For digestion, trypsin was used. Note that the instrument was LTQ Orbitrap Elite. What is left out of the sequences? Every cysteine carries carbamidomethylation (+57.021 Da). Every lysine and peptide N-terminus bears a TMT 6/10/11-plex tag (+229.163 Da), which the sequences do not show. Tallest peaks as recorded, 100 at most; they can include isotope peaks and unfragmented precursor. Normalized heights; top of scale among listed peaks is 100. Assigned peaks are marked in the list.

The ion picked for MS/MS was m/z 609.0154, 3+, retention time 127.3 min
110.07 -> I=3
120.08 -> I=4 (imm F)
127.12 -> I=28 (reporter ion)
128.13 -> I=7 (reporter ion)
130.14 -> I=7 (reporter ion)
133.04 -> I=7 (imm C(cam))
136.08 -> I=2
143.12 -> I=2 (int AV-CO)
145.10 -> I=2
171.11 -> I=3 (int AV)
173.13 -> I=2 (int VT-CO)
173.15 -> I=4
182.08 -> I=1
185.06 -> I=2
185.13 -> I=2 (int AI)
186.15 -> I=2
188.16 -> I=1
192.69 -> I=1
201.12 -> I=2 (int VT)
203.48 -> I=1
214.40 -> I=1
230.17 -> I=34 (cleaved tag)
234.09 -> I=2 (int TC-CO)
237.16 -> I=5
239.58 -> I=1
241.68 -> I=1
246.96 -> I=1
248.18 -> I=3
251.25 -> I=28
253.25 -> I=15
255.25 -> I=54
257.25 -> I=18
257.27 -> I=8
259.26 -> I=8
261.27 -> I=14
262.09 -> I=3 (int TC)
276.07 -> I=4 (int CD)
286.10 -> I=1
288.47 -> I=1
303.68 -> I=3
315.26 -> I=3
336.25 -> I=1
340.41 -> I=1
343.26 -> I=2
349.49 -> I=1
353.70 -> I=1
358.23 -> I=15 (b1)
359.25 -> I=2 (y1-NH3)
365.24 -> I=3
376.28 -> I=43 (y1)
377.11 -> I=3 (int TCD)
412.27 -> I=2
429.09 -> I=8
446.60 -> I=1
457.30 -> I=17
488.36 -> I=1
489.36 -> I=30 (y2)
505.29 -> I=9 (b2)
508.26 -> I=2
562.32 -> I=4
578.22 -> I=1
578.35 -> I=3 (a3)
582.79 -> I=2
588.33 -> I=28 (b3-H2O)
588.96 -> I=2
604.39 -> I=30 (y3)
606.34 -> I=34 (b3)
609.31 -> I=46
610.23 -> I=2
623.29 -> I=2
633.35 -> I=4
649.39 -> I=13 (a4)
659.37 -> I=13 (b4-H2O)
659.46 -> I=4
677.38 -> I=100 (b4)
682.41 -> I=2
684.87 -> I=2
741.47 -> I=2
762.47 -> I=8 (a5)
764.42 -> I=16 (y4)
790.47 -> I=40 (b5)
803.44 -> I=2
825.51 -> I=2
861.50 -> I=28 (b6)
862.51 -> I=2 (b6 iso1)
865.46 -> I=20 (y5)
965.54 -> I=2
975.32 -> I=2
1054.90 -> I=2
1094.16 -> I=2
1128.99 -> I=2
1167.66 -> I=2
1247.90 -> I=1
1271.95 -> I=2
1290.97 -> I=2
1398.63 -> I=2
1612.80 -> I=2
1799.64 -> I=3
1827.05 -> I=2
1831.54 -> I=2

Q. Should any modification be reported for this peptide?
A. No modifications to list.

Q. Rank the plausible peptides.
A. QFTAIAVTCDIK
Match probability: 99%